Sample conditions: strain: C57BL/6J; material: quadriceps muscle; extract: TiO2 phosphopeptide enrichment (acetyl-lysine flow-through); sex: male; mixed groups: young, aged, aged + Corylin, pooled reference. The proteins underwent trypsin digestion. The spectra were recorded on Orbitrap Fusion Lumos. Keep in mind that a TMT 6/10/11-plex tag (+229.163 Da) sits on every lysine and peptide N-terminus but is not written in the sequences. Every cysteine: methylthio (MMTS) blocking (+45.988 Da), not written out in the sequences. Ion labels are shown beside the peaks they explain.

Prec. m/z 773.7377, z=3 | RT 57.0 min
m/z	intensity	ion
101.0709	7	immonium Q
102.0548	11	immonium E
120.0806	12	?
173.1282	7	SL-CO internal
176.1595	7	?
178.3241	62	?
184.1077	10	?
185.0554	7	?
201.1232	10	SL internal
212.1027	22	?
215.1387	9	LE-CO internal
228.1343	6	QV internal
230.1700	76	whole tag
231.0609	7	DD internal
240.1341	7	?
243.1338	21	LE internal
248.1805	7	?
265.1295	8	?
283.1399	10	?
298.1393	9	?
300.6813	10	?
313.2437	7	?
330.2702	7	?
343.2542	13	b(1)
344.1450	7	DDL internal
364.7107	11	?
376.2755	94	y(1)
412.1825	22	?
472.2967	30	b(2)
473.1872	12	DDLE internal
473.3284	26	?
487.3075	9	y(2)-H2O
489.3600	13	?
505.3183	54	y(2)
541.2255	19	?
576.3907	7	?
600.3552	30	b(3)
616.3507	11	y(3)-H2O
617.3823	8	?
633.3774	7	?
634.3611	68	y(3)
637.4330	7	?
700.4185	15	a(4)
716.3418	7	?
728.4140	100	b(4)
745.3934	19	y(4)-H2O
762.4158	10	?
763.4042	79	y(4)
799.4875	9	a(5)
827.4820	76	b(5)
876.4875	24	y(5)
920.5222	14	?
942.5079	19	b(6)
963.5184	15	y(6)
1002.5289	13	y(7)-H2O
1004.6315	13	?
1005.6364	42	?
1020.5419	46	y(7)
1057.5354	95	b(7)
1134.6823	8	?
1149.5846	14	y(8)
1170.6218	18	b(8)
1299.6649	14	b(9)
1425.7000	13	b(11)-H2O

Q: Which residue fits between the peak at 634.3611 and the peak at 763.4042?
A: The two peaks differ by 129.0431; this matches glutamate (E), residue mass 129.0426.

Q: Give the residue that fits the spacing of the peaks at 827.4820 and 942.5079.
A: The interval measures 115.0259 and matches aspartate (D), residue mass 115.0269.

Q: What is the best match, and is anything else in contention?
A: LEQQVDDLEGSLEQ(deam)EK
Confidence: firm, 99%

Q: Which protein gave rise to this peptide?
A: Myosin-2 (Myh2, G3UW82), residues 1034 to 1049 (not unique: other genes encoding it, 5).

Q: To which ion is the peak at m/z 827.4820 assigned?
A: m/z 827.4820 is due to b(5), that is, the first 5 residues (LEQQV), charge 1+.